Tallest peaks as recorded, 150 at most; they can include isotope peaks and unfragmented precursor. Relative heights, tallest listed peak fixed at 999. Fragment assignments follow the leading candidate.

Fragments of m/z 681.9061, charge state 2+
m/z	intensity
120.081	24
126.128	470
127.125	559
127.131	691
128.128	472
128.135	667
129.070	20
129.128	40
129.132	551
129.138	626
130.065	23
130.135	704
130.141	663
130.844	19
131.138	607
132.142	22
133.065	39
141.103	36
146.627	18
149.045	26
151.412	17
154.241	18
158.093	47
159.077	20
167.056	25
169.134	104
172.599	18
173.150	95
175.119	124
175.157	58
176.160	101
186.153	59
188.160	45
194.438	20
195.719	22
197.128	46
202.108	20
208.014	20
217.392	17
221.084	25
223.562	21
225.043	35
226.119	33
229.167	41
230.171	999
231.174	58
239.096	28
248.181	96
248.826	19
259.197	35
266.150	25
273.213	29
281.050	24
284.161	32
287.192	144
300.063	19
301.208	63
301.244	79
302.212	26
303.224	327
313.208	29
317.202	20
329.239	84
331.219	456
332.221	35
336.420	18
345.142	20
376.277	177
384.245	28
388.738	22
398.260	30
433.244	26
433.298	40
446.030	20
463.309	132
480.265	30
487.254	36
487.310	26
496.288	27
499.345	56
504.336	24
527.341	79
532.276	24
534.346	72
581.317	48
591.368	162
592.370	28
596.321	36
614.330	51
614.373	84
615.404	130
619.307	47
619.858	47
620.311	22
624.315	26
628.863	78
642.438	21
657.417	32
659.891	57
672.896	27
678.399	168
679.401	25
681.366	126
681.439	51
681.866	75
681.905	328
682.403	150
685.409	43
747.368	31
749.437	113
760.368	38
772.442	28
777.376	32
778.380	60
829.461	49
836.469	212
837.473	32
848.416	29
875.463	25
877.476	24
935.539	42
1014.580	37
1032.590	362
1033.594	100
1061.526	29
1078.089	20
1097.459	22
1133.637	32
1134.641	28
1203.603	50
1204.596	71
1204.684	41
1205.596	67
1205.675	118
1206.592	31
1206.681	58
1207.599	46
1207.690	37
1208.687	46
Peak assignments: reporter = 126.128 | reporter = 127.125 | reporter = 127.131 | reporter = 128.128 | reporter = 128.135 | reporter = 129.128 | reporter = 129.132 | reporter = 129.138 | reporter = 130.135 | reporter = 130.141 | reporter = 131.138 | reporter 13C = 132.142 | tag ion = 230.171 | tag ion 13C = 231.174 | PVS-18 internal = 266.150 | PVS internal = 284.161 | a_1 = 303.224 | b_1 = 331.219 | b_1 13C = 332.221 | y_1 = 376.277 | y_2 = 463.309 | a_3 = 499.345 | b_3 = 527.341 | y_3 = 534.346 | y_4 = 591.368 | y_4 13C = 592.370 | b_4 = 614.373 | a_5 = 657.417 | precursor-18^2 = 672.896 | y_5 = 678.399 | y_5 13C = 679.401 | precursor^2 = 681.905 | precursor^2 13C = 682.403 | b_5 = 685.409 | y_6 = 749.437 | b_6 = 772.442 | b_7 = 829.461 | y_7 = 836.469 | y_7 13C = 837.473 | y_8 = 935.539 | y_9-18 = 1014.580 | y_9 = 1032.590 | y_9 13C = 1033.594
Possible peptides: {"(+229.16)-TPVSASGASK(+229.16)": "confident"}
Modified residues: a TMT 6/10/11-plex tag on the N-terminus and a TMT 6/10/11-plex tag on K10
Molecular formula: C53[13C]8H105N13[15N]2O19
Monoisotopic mass: 1361.7920 Da
Mass error: +4.1 ppm
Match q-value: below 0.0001
From protein: Microtubule-associated serine/threonine-protein kinase 1 (Mast1, Q9R1L5)
Order taken from the database: none

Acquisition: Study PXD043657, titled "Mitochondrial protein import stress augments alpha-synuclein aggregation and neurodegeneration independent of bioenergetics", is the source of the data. Species of origin: Mus musculus. Enzymatic digestion was performed using trypsin. Acquired on Orbitrap Fusion Lumos.